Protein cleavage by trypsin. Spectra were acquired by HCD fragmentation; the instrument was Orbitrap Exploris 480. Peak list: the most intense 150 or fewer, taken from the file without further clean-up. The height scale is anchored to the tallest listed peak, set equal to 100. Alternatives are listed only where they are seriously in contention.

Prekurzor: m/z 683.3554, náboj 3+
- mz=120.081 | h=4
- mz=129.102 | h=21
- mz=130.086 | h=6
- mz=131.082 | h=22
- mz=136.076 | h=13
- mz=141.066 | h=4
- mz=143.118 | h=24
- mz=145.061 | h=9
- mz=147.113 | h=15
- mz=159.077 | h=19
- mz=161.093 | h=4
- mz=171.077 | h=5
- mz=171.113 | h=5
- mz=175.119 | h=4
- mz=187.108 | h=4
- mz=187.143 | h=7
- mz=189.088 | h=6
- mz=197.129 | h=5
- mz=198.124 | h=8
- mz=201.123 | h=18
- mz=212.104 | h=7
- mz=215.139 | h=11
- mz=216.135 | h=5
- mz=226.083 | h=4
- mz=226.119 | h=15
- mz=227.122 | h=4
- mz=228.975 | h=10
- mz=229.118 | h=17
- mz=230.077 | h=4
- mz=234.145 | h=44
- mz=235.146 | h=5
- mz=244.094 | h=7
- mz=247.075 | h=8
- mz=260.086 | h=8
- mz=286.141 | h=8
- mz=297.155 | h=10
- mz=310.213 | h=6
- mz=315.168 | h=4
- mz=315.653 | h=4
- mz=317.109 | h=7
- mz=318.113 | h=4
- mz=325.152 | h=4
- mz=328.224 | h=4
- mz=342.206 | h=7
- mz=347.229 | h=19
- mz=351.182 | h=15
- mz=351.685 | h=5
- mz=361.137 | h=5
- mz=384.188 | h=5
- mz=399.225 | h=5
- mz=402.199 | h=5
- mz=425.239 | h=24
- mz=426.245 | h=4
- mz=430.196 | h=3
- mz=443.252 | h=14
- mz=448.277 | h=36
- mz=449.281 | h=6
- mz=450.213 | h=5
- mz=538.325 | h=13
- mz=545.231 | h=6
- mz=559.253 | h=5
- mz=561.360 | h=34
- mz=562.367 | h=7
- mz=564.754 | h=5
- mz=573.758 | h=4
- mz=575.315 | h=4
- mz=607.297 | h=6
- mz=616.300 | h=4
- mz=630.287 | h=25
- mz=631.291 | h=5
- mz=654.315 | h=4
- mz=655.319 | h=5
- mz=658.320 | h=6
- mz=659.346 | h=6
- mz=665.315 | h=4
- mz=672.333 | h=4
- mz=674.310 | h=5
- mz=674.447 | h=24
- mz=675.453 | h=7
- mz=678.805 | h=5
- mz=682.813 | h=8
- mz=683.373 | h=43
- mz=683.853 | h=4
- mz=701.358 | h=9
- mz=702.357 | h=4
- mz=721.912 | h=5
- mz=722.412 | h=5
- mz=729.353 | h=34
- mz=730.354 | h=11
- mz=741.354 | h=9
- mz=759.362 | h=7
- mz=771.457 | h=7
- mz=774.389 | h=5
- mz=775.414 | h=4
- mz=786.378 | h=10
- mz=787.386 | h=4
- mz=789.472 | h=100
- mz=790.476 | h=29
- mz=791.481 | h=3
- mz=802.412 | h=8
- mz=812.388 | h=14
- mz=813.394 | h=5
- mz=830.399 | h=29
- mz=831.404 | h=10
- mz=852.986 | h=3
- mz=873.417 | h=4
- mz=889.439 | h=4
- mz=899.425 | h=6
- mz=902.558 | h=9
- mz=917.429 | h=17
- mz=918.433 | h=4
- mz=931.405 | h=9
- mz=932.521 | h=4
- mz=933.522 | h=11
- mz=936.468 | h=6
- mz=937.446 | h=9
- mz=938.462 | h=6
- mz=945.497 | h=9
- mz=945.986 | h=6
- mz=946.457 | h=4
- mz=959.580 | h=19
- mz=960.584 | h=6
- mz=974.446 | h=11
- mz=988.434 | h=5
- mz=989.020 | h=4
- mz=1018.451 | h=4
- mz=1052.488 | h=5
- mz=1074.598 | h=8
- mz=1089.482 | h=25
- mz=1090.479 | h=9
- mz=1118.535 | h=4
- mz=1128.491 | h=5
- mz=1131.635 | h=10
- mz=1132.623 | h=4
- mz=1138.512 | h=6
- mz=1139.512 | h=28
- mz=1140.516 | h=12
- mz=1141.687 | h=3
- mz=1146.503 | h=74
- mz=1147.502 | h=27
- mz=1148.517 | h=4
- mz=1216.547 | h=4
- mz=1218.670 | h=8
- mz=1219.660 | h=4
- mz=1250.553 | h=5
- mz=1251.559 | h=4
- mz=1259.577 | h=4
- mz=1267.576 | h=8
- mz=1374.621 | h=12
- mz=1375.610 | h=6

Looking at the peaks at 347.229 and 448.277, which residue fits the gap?
A difference of 101.048 is observed; it matches threonine (T), residue mass 101.048.

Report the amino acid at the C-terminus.
K, that is, lysine.

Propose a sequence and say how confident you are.
ASAERDVTSGDGIDILTISK, firm

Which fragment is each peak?
* 789.472 = y7
* 1146.503 = b12
* 234.145 = y2
* 448.277 = y4
* 561.360 = y5
* 729.353 = b7
* 830.399 = b8
* 790.476 = y7 13C
* 1147.502 = b12 13C
* 630.287 = b6
* 1089.482 = b11
* 143.118 = int GI-CO
* 674.447 = y6
* 131.082 = a2
* 129.102 = y1-H2O
* 959.580 = y9
* 347.229 = y3
* 159.077 = b2
* 201.123 = int VT
* 917.429 = b9
* 229.118 = int ID
* 147.113 = y1
* 812.388 = b8-H2O
* 443.252 = int DILT
* 1374.621 = b14
* 974.446 = b10
* 730.354 = b7 13C
* 215.139 = int LT
* 1131.635 = y11
* 831.404 = b8 13C
* 902.558 = y8
* 145.061 = int SG
* 701.358 = a7
* 1090.479 = b11 13C
* 945.497 = y18^2+
* 1218.670 = y12
* 260.086 = int SGD
* 802.412 = a8
* 286.141 = int DGI
* 1074.598 = y10
* 771.457 = y7-H2O
* 562.367 = y5 13C
* 212.104 = b3-H2O
* 187.143 = int LT-CO
* 317.109 = int SGDG
* 675.453 = y6 13C
* 130.086 = y1-NH3
* 310.213 = int ILT-H2O
* 449.281 = y4 13C
* 189.088 = int TS
* 899.425 = b9-H2O
* 960.584 = y9 13C
* 564.754 = b12-H2O^2+
* 399.225 = int GIDI
* 171.113 = int GI
* 235.146 = y2 13C
* 216.135 = y2-H2O
* 813.394 = b8-H2O 13C
* 171.077 = int TS-H2O
* 450.213 = b9-H2O^2+
* 631.291 = b6 13C
* 197.129 = int LT-H2O
* 1128.491 = b12-H2O
* 678.805 = b14-H2O^2+
* 361.137 = int TSGD
* 328.224 = int ILT
* 161.093 = int TS-CO
* 141.066 = b2-H2O
* 230.077 = int GDG
* 573.758 = b12^2+
* 989.020 = y19^2+
* 702.357 = a7 13C
* 918.433 = b9 13C
* 889.439 = a9
* 1259.577 = b13
* 946.457 = a10
* 791.481 = y7 13C2